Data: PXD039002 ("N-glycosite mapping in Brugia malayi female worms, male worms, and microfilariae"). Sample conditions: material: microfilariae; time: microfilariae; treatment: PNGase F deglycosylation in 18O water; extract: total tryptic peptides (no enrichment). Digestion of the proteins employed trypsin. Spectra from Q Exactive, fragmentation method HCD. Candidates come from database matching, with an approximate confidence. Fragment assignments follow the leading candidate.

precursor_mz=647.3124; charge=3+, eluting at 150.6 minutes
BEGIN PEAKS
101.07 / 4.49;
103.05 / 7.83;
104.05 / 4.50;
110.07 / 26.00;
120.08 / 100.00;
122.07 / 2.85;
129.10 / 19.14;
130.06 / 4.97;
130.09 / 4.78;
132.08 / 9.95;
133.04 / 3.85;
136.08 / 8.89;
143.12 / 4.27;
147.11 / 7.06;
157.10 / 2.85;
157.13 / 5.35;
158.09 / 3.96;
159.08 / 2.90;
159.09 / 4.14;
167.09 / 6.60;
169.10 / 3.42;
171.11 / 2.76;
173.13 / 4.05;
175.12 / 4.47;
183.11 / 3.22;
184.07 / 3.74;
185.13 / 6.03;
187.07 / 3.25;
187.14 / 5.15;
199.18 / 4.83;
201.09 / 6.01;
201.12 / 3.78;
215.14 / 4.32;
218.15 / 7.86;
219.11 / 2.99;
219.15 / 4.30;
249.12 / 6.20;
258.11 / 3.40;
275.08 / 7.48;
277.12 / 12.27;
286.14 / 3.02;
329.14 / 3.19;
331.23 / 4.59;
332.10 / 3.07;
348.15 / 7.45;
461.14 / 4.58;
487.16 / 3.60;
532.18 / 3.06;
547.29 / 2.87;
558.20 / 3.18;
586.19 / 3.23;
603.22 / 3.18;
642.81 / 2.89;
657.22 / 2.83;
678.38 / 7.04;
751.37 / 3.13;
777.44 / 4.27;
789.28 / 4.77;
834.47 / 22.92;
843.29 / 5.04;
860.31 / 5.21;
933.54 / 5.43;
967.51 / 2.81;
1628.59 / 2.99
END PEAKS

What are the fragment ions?
147.11 y1 +K
218.15 y2 +A
331.23 y3 +L
678.38 y6 +FEA
777.44 y7 +V
834.47 y8 +G
933.54 y9 +V
275.08 b2 +[Carbamidomethyl]-GC[Carbamidomethyl]
332.10 b3 +G
461.14 b4 +E
532.18 b5 +A
603.22 b6 +A
789.28 b8 +AD
860.31 b9 +A
129.10 y1-H2O
130.09 y1-NH3
201.12 y2-NH3
157.10 VG internal
157.13 AL-CO internal
159.08 GE-CO internal
185.13 AL internal
187.07 GE internal
201.09 EA internal
219.11 AF internal
249.12 FE-CO internal
258.11 GEA internal
277.12 FE internal
329.14 GEAA internal
348.15 FEA internal
120.08 F immonium
133.04 C(cam) immonium

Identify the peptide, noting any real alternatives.
[Carbamidomethyl]-GC[Carbamidomethyl]GEAAADAFVGVFEALAK
Estimated probability: 85%

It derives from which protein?
Cahepsin L-like non-peptiedase homolog (Q75PZ6), residues 160 to 178 (shared; other genes: 3).